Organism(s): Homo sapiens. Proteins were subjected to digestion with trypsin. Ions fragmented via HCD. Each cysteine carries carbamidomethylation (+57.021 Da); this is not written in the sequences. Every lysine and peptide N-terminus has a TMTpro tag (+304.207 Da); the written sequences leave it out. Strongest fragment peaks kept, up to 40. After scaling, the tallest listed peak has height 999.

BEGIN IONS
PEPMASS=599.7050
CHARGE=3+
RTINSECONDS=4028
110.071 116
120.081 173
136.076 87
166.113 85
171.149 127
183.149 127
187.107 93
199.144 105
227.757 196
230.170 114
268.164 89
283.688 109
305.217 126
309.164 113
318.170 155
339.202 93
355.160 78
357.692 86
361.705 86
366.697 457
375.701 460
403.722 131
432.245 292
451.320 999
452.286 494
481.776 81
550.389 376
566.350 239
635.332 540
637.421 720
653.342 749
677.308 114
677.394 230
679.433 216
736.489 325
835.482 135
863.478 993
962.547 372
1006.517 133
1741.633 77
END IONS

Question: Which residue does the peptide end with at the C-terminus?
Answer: The residue is lysine (K).

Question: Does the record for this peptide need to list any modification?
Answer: No modifications to list.

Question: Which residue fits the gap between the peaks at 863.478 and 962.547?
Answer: They sit 99.069 apart, and that matches valine (V) (residue mass 99.068).

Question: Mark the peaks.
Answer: 451.320 is y1, 550.389 is y2, 637.421 is y3, 736.489 is y4, 653.342 is b4, 863.478 is b6, 962.547 is b7, 635.332 is b4-H2O, 835.482 is a6, 171.149 is VV-CO internal, 187.107 is VS internal, 199.144 is VV internal, 305.217 is whole tag

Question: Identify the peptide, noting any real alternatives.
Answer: SSSSPLVVVSVK (prob. 99%)

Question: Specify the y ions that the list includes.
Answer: y1, y2, y3 and y4.

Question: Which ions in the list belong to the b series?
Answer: b4, b6 and b7.

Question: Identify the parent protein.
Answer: RAD51-associated protein 1 (RAD51AP1, Q96B01), residues 315 to 326.

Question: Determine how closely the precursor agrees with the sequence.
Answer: The calculated m/z is 599.7041, so the error is +1.5 ppm.